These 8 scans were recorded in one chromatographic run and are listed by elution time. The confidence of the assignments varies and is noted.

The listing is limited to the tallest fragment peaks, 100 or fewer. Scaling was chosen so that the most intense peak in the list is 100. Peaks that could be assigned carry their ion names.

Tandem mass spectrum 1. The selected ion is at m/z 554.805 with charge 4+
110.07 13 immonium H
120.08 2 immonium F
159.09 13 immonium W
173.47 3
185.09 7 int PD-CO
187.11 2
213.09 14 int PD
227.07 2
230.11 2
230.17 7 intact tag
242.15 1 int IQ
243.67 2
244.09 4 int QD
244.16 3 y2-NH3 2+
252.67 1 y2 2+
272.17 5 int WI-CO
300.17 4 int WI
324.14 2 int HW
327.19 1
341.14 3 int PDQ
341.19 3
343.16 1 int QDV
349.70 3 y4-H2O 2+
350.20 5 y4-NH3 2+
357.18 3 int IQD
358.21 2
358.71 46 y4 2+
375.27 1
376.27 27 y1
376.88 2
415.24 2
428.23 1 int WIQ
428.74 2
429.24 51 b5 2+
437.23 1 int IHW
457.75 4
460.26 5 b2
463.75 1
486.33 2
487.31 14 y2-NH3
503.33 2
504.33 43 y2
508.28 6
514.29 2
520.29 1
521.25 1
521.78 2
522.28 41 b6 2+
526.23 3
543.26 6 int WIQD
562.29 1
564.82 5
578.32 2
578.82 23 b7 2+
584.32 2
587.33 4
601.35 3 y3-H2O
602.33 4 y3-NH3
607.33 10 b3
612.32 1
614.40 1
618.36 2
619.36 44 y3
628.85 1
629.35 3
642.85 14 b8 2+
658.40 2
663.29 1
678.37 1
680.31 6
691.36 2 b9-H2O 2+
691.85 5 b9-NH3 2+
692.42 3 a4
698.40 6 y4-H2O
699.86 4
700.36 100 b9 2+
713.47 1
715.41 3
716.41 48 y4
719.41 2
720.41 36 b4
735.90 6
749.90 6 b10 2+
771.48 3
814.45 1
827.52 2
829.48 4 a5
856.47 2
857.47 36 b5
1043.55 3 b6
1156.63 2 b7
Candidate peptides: {"[TMT6plex]-TEFIHWIQDVPDQK[TMT6plex] picked at isotope +2": "near certain"}
Calculated monoisotopic mass: 2213.1886 Da
Matched intensity: 87%
From protein: Putative thiamin pyrophosphate binding protein (CTHT_0021400, G0S3I7)
Stretches of unproven order: T1-E2

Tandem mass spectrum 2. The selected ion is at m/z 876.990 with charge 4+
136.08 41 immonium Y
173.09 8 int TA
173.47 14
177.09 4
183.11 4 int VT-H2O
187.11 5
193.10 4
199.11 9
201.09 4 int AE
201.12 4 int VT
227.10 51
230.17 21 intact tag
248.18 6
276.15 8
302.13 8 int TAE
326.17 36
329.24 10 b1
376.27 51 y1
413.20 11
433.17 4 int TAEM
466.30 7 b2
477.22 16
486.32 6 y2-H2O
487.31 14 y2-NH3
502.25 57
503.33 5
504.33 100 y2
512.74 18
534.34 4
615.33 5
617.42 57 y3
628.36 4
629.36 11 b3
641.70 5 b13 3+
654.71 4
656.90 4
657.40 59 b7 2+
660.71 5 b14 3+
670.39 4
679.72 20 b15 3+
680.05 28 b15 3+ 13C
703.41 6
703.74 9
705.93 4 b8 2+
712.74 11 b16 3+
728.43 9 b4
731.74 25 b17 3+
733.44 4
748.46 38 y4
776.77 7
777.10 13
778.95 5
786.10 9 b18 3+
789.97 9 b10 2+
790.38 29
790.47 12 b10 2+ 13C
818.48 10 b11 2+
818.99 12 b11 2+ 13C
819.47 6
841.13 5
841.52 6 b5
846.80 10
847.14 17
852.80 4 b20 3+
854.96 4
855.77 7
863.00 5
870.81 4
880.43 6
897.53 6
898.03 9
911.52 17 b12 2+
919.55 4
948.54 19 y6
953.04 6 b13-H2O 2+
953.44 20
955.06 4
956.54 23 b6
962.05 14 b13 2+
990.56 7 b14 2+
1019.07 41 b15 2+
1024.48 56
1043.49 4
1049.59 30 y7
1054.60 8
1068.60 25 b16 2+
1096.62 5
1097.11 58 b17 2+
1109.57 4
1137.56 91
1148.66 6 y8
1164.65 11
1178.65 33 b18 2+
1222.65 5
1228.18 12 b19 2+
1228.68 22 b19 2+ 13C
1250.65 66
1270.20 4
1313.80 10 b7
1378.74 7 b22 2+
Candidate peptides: {"[TMT6plex]-VHYVLDK[TMT6plex]PPAGWTGGVGYVTAEMIQK[TMT6plex] picked at isotope +1": "near certain"}
Calculated monoisotopic mass: 3502.9255 Da
Matched intensity: 57%
From protein: NADH-cytochrome b5 reductase (CTHT_0022690, G0S4G1)
Stretches of unproven order: P9-A10, A21-E22

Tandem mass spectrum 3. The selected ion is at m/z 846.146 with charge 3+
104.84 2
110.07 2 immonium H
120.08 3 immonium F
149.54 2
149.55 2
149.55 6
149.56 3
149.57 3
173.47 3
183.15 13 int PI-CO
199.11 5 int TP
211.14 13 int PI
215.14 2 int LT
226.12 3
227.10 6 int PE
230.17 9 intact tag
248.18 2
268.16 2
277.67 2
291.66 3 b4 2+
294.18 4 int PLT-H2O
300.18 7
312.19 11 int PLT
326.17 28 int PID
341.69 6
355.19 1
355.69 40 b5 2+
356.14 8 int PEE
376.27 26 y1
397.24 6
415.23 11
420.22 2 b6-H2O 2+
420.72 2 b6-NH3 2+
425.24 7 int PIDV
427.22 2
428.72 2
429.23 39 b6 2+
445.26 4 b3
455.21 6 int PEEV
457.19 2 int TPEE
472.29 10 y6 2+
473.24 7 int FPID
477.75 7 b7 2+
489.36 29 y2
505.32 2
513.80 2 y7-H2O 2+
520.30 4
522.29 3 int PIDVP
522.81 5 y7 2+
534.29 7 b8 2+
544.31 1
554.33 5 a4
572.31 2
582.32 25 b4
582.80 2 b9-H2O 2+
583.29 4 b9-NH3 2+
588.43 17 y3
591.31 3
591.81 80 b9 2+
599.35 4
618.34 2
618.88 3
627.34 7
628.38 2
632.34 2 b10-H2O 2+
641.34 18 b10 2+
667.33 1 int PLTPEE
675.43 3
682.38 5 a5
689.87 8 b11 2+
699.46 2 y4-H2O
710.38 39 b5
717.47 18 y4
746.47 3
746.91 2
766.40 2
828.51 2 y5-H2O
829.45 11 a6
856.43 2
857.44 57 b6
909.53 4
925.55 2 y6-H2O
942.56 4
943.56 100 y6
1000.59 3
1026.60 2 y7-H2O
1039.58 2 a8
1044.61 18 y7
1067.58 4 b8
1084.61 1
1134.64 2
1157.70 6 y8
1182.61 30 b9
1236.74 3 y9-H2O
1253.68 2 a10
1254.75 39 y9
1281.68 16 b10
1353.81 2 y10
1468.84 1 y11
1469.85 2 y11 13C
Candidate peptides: {"[TMT6plex]-TGGHQFPIDVPLTPEEVLK[TMT6plex] picked at isotope +1": "near certain"}
Calculated monoisotopic mass: 2534.4150 Da
Matched intensity: 87%
From protein: Peroxisomal hydratase-dehydrogenase-epimerase (CTHT_0039010, G0S3V4)
Stretches of unproven order: T1-G3, P14-E15

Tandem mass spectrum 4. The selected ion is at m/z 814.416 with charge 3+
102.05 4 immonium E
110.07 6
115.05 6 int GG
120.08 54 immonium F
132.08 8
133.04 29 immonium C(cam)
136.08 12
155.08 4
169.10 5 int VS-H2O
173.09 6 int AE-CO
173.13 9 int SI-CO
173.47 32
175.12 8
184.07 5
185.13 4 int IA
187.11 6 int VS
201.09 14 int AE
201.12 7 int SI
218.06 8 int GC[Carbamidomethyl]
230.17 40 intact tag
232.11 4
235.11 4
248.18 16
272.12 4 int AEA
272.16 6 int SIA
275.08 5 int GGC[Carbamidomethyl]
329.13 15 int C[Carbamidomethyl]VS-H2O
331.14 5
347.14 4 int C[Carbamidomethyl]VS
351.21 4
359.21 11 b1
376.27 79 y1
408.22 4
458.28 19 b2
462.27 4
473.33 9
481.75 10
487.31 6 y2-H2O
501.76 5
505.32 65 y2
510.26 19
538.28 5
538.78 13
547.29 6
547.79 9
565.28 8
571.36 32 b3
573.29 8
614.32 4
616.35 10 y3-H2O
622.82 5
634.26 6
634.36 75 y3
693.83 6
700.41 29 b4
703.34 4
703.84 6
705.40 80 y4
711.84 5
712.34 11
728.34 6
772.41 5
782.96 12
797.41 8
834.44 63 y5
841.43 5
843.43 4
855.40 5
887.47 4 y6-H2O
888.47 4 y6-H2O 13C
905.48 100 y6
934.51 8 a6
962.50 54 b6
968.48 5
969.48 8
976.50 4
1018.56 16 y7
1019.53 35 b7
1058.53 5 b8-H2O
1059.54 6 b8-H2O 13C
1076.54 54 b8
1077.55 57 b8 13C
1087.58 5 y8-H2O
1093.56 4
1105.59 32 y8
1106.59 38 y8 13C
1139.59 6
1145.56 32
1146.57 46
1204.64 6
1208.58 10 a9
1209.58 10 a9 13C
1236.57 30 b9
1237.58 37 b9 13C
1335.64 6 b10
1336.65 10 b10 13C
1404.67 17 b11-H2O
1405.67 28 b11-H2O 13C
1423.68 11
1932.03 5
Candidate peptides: {"[TMT6plex]-EVLEDFGGC[Carbamidomethyl]VSIAEAEEK[TMT6plex] picked at isotope +1": "near certain"}
Calculated monoisotopic mass: 2439.2245 Da
Matched intensity: 75%
From protein: Uncharacterized protein (CTHT_0053060, G0SDU8)
Stretches of unproven order: D5-F6

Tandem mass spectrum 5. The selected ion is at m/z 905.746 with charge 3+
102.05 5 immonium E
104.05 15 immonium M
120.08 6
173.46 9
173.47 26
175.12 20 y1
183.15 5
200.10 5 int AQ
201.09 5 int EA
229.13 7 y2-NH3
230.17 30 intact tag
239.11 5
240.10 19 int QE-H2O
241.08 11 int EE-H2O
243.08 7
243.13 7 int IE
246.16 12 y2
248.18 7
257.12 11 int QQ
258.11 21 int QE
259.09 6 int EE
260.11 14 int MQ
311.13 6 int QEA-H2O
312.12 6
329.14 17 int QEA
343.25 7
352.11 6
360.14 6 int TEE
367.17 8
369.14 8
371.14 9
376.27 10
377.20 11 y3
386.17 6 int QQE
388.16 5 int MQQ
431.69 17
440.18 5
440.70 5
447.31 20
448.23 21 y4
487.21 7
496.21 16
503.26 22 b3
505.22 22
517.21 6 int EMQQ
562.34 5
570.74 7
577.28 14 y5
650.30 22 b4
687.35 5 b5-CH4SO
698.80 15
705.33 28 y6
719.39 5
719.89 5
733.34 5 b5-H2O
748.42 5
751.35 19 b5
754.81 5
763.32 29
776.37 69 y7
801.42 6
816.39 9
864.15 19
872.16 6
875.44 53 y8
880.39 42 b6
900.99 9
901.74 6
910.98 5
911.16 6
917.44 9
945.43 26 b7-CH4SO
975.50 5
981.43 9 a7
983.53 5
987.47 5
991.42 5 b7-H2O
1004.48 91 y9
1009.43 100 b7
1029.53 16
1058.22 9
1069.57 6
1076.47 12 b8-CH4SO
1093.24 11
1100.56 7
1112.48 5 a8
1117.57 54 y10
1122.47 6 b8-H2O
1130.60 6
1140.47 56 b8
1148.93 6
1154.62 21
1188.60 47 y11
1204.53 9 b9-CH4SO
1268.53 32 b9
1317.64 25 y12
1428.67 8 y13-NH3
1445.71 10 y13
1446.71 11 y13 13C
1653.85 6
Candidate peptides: {"[TMT6plex]-SADM[Oxidation]TEEMQQEAIEVAQEAMAR picked at isotope +2": "near certain"}
Calculated monoisotopic mass: 2712.2244 Da
Matched intensity: 69%
From protein: Dynein light chain (CTHT_0058240, G0SCS3)
Stretches of unproven order: S1-D3

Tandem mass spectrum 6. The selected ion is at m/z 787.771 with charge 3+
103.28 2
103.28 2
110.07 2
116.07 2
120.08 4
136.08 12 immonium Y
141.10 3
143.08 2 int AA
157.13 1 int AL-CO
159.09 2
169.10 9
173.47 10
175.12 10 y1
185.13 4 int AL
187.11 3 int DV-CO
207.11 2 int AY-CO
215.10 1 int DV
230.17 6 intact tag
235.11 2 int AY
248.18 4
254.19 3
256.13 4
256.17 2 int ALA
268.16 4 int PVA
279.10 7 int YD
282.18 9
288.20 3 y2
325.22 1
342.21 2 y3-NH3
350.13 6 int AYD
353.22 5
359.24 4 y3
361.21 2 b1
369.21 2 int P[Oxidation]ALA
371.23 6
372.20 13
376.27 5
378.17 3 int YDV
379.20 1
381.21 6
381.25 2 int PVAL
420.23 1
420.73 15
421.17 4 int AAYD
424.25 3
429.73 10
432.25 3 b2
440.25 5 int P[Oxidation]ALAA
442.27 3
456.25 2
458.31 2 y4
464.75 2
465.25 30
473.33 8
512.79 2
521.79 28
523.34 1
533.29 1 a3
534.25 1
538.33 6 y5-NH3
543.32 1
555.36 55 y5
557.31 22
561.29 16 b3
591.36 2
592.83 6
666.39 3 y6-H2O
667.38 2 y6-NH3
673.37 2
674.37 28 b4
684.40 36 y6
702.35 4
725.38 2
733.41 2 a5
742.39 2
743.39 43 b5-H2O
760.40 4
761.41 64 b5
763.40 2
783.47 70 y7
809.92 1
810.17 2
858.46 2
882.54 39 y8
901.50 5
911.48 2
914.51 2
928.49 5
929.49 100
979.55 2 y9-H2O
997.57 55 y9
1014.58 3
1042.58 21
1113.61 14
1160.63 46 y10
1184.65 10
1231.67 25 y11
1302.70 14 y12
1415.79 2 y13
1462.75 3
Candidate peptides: {"[TMT6plex]-MAEISP[Oxidation]ALAAYDVVEPVALR picked at isotope +1": "very likely"}
Calculated monoisotopic mass: 2359.2660 Da
Matched intensity: 59%
From protein: NADH-ubiquinone oxidoreductase 78 kDa subunit, mitochondrial (CTHT_0005960, G0RYA1)
Stretches of unproven order: P6-A7

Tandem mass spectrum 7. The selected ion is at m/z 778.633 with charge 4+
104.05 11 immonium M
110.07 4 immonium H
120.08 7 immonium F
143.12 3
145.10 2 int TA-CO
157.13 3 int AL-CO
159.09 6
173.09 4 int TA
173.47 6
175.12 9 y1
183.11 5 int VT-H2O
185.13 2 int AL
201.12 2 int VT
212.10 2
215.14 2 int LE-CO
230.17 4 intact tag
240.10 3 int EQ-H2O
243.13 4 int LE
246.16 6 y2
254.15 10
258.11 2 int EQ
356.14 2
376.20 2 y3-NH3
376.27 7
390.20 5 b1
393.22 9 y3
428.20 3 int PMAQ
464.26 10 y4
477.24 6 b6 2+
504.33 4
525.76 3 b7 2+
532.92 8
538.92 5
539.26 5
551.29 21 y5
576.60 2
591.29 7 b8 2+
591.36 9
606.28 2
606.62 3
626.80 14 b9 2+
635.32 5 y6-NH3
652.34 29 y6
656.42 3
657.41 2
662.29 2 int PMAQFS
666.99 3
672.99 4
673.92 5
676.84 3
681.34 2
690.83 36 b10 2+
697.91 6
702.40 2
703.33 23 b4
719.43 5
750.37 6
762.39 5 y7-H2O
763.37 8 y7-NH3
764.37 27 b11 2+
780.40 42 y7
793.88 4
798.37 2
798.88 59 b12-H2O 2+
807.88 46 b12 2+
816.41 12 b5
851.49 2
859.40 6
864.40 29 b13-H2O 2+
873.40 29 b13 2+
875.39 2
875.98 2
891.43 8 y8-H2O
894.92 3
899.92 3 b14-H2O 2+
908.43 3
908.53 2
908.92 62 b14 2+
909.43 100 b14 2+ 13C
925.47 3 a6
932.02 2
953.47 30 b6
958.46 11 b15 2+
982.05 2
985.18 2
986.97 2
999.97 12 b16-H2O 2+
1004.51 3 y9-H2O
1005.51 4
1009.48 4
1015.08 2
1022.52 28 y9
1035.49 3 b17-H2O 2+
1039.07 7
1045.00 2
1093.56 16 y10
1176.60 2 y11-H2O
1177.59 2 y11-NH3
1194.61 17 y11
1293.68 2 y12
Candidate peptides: {"[TMT6plex]-C[Carbamidomethyl]PTDLHPMAQFSMAVTALEQTSAFAR picked at isotope +2": "near certain"}
Calculated monoisotopic mass: 3108.5034 Da
Matched intensity: 83%
From protein: Citrate synthase (CTHT_0008530, G0S029)
Stretches of unproven order: P2-D4, L18-E19

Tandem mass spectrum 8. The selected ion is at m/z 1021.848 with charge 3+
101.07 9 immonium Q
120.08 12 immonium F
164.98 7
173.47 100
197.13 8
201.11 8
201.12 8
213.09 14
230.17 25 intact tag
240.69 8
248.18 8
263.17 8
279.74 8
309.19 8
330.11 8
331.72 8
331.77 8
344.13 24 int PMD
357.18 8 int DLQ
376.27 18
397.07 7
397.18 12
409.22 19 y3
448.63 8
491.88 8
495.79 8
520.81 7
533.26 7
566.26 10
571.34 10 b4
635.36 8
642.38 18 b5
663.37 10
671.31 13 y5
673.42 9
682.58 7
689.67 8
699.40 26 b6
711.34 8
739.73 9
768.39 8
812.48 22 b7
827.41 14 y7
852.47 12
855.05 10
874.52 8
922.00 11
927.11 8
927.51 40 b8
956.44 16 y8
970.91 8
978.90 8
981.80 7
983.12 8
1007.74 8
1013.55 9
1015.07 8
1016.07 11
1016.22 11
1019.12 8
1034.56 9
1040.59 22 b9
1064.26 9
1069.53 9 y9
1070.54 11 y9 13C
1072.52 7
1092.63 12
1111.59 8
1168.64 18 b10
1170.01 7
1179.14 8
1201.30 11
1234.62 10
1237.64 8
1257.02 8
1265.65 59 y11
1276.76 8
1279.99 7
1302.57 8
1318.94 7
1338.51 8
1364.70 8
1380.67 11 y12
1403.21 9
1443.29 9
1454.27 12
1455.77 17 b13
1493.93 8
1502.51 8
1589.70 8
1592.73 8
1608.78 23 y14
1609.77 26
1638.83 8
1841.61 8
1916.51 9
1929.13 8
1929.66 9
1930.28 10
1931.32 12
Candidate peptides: {"[TMT6plex]-AGNVAGIDLQTGQ[Deamidated]PMDPVLEGVFDSFR": "likely", "[TMT6plex]-AGNVAGIDLQTGQPMDPVLEGVFDSFR picked at isotope +1": "long shot"}
A deamidated peptide is hard to tell from a heavier isotope of the unmodified one.
From protein: T-complex protein 1 subunit zeta (CTHT_0019120, G0S2Z9)

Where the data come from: Sample origin: Thermochaetoides thermophila. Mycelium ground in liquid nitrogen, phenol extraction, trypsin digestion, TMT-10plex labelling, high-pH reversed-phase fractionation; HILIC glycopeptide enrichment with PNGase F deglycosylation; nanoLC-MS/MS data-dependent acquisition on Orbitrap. Experimental condition: strain: CGMCC 3.17990; material: mycelium; medium: CCM medium; time: 3 days growth; temperature: 30, 50 and 55 °C mixed in one TMT set; fraction: 3. Proteolysis was carried out with trypsin. For these measurements the instrument was Q Exactive Plus and fragmentation was done by HCD.